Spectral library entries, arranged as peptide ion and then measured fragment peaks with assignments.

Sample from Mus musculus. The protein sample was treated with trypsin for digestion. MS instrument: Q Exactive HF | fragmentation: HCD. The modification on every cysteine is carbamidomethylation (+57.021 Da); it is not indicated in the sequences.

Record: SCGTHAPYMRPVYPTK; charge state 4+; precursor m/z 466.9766
147.113 56 y1+
171.113 12 PT-CO internal
181.108 14 HA-CO internal
183.113 17
196.006 13
199.108 10 PT internal
201.123 10
209.103 41 HA internal
209.873 38
213.033 30
220.075 14 a2+
233.128 17
234.099 16
248.070 35 b2+
248.160 18 y2+
258.106 35
260.115 12
268.141 10
272.103 35 b5++
296.135 43 GTH internal
327.202 12 y3-H2O+
339.178 10
345.213 60 y3+
367.173 32 GTHA internal
417.889 20 y10+++
454.230 11
487.256 27 y12+++
494.228 18
496.273 13 y8++
502.752 9
508.276 12 y4+
513.925 12
515.204 10 a5+
519.271 14
527.205 12
539.946 16 y14+++
540.279 18 y14+++ iso1
543.199 20 b5+
548.264 10 PYMR internal
555.780 11
577.805 23 y9++
587.261 13
587.615 13
593.289 20 y15+++
617.327 14 y10-H2O++
626.332 100 y10++
635.796 15
637.309 13
656.330 14
661.851 38 y11++
679.309 15 b12++
704.400 10 y6+
717.326 21
730.381 10 y12++
744.389 15 PYMRPV internal
810.399 9
879.459 20
907.450 75
978.487 18
991.543 11 y8+
1061.527 11
1105.552 23
1154.607 10 y9+
1251.658 13 y10+
Probability: 99%

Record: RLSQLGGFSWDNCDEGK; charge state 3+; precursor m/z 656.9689
147.077 6
147.113 9 y1+
155.082 8
159.092 64 W immonium
175.119 12
177.103 10
178.054 6
187.087 8
204.135 24 y2+
228.135 10 LGG internal
235.108 7 FS internal
246.124 20 SW-CO internal
260.107 11
274.118 15 SW internal
276.066 11 CD internal
305.065 17
315.166 15 y3-H2O+
328.199 8 b6++
330.166 6
333.177 14 y3+
356.709 6 b7++
375.133 35
389.146 6 SWD internal
413.240 7
446.207 9
448.205 15 y4+
468.076 46
469.329 7
485.284 39 b4+
486.087 98
499.299 31
512.197 8 y8++
513.316 9
533.765 9
557.794 5 b10-H2O++
570.375 14 a5+
598.367 21 b5+
608.236 18 y5+
620.352 7
684.416 10 a7+
705.250 8 y6-NH3+
712.411 100 b7+
716.574 8
722.279 46 y6+
749.395 7
820.280 9 y7-NH3+
831.485 41 a8+
836.428 18
837.305 92 y7+
838.485 52
859.480 52 b8+
918.519 18 a9+
928.500 18 b9-H2O+
937.547 7
946.514 38 b9+
969.476 7
1014.546 10
1023.387 39 y8+
1052.577 14
1092.411 7 y9-H2O+
1093.398 5 y9-NH3+
1110.416 37 y9+
1123.548 10
1247.618 6 b11+
Probability: 99%

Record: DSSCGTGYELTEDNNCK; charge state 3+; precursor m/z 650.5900
147.113 10 y1+
169.097 9
175.071 28 a2+
175.119 15
178.054 16
185.056 12 b2-H2O+
187.144 10
203.067 17 b2+
203.102 13
210.025 13
210.223 13
210.227 15
210.234 52
210.249 77
210.260 29
210.269 29
210.278 29
210.287 20
215.139 18
220.926 34
222.923 13
225.043 11
231.097 12
235.937 24
239.095 12
248.070 10
264.953 22
272.088 13 b3-H2O+
293.114 14
299.062 9
305.047 11
305.066 22
307.144 34 y2+
341.018 14
351.166 12
355.071 30
355.961 10
359.029 87
421.187 16 y3+
429.088 40
431.233 14
440.681 9 y7++
440.959 11
472.926 13
479.759 24
515.946 10
516.955 16
518.201 14 y4-NH3+
535.229 35 y4+
594.295 11
599.781 9
611.315 22
647.211 12 b7-H2O+
724.399 20
779.298 65 y6+
810.269 11 b8-H2O+
863.327 14 y7-NH3+
880.347 100 y7+
921.309 15
939.312 14 b9-H2O+
957.324 15 b9+
958.504 17
975.422 14 y8-H2O+
993.430 26 y8+
Probability: 99%